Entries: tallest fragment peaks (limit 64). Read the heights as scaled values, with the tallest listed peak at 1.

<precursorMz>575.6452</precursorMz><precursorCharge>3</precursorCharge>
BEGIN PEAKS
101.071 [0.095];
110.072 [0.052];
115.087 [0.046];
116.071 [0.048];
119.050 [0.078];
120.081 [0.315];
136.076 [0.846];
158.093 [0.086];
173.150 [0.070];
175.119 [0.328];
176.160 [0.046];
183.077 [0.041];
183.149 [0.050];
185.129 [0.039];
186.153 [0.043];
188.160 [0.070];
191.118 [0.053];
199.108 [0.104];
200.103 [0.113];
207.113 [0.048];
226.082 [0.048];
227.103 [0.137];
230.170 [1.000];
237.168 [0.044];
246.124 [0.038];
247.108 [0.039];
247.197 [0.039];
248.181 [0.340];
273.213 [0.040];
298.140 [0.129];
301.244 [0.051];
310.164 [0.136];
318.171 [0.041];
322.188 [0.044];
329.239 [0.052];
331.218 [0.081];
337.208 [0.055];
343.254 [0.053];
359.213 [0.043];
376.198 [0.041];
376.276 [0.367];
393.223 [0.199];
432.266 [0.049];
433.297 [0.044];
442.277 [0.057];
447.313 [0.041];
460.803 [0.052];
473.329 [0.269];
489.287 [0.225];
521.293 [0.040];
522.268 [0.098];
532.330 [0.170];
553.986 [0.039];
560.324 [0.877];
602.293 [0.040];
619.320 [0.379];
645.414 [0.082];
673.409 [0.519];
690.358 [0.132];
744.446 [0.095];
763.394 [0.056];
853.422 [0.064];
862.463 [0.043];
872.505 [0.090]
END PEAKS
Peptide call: (+229.16)-TTGALAQYAPEAFR 99%
Matched intensity: 72%
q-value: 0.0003
Source protein: acetolactate synthase (EHUX00137_LOCUS4807, A0A7S3W1I4)
Ions assigned:
BEGIN PEAKS
101.071 [0.095] "imm(Q)";
110.072 [0.052] "?";
115.087 [0.046] "?";
116.071 [0.048] "?";
119.050 [0.078] "?";
120.081 [0.315] "imm(F)";
136.076 [0.846] "imm(Y)";
158.093 [0.086] "y1-NH3";
173.150 [0.070] "?";
175.119 [0.328] "y1";
176.160 [0.046] "?";
183.077 [0.041] "?";
183.149 [0.050] "?";
185.129 [0.039] "int(AL)";
186.153 [0.043] "?";
188.160 [0.070] "?";
191.118 [0.053] "?";
199.108 [0.104] "int(PE-CO)";
200.103 [0.113] "int(AQ)";
207.113 [0.048] "?";
226.082 [0.048] "?";
227.103 [0.137] "int(PE)";
230.170 [1.000] "whole tag";
237.168 [0.044] "?";
246.124 [0.038] "?";
247.108 [0.039] "?";
247.197 [0.039] "?";
248.181 [0.340] "?";
273.213 [0.040] "?";
298.140 [0.129] "int(APE)";
301.244 [0.051] "?";
310.164 [0.136] "y5^2";
318.171 [0.041] "?";
322.188 [0.044] "y2";
329.239 [0.052] "?";
331.218 [0.081] "b1";
337.208 [0.055] "?";
343.254 [0.053] "?";
359.213 [0.043] "?";
376.198 [0.041] "y3-NH3";
376.276 [0.367] "?";
393.223 [0.199] "y3";
432.266 [0.049] "b2";
433.297 [0.044] "?";
442.277 [0.057] "?";
447.313 [0.041] "?";
460.803 [0.052] "?";
473.329 [0.269] "?";
489.287 [0.225] "b3";
521.293 [0.040] "?";
522.268 [0.098] "y4";
532.330 [0.170] "a4";
553.986 [0.039] "?";
560.324 [0.877] "b4";
602.293 [0.040] "y5-NH3";
619.320 [0.379] "y5";
645.414 [0.082] "a5";
673.409 [0.519] "b5";
690.358 [0.132] "y6";
744.446 [0.095] "b6";
763.394 [0.056] "?";
853.422 [0.064] "y7";
862.463 [0.043] "?";
872.505 [0.090] "b7"
END PEAKS

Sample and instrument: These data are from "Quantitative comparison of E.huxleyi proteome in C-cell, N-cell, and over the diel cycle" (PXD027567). Species sampled: Emiliania huxleyi. Proteolytic enzyme: trypsin. Measured on Q Exactive HF (HCD).